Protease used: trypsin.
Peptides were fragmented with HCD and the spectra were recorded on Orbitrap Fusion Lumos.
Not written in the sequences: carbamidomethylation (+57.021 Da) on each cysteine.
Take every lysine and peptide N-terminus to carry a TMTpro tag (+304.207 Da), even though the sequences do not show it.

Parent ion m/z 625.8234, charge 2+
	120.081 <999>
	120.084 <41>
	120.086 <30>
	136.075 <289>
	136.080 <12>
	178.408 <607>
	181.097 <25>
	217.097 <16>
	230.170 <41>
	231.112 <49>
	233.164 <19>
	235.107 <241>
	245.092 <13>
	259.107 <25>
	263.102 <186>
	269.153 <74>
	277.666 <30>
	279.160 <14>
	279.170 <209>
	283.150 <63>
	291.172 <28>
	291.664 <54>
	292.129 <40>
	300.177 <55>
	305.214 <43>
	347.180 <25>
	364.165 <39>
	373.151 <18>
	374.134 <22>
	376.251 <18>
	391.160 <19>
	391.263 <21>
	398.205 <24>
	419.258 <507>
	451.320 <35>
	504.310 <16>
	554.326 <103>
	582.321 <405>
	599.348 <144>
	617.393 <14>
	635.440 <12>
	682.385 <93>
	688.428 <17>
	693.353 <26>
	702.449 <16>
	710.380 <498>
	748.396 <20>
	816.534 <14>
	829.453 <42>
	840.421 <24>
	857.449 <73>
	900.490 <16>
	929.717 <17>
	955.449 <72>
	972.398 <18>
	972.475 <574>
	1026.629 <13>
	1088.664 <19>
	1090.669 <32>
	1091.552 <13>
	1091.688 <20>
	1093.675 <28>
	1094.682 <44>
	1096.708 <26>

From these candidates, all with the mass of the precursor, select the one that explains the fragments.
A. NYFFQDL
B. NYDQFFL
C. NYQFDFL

The answer is C. Matched b and y ions per candidate: 2 for A, 4 for B and 6 for C.

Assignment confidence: 0.90
Annotation:
  120.081 Imm-F
  972.475 b5
  419.258 b1
  710.380 b3
  582.321 b2
  136.075 Imm-Y
  235.107 internal FD-CO
  279.170 y2
  263.102 internal FD
  554.326 a2
  682.385 a3
  857.449 b4
  955.449 b5-NH3
  305.214 cleaved tag
  829.453 a4
  292.129 internal YQ
  693.353 b3-NH3
  840.421 b4-NH3
  391.263 a1
  391.160 internal QFD